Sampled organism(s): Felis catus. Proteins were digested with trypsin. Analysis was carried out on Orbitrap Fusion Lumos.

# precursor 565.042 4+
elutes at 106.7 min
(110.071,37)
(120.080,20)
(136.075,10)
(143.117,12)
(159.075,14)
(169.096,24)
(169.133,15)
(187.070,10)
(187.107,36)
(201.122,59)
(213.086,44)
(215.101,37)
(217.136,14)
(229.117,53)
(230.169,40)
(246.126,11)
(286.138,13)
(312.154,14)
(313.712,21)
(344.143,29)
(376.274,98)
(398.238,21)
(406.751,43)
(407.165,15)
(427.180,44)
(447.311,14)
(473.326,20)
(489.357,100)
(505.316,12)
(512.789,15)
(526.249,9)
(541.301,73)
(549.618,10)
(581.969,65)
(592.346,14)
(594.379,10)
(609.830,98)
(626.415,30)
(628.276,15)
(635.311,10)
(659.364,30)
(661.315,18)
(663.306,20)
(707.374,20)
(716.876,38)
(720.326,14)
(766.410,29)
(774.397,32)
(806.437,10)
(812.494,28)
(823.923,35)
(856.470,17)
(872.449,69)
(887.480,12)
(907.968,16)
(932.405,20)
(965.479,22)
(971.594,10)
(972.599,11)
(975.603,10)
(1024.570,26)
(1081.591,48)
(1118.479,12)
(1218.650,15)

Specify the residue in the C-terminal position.
The residue is lysine (K).

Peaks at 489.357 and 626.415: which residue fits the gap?
The gap equals 137.058 and corresponds to histidine (H), which has a residue mass of 137.059.

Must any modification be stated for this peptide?
Yes. Reportable: a TMT 6/10/11-plex tag on K18.

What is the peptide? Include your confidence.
{"VDIDAPDVDVHGPDWHLK(tmt)": "very high, 99%"}

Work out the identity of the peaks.
110.071 = imm(H), 159.075 = int(DA-CO), 169.096 = int(AP), 187.070 = int(DA), 187.107 = a2+, 201.122 = int(DI-CO), 213.086 = int(PD), 215.101 = b2+, 229.117 = int(DI), 230.169 = cleaved tag, 312.154 = int(PDV), 313.712 = y3++, 344.143 = int(DID), 376.274 = y1+, 398.238 = y4-NH3++, 406.751 = y4++, 407.165 = int(HGPD), 427.180 = int(PDVD), 489.357 = y2+, 512.789 = y6++, 526.249 = int(PDVDV), 541.301 = y7++, 549.618 = y12+++, 581.969 = y13+++, 609.830 = y8++, 626.415 = y3+, 659.364 = y9++, 663.306 = int(PDVDVH), 716.876 = y10++, 766.410 = y11++, 812.494 = y4+, 823.923 = y12++, 872.449 = y13++, 907.968 = y14++, 965.479 = y15++, 1024.570 = y6+, 1081.591 = y7+, 1218.650 = y8+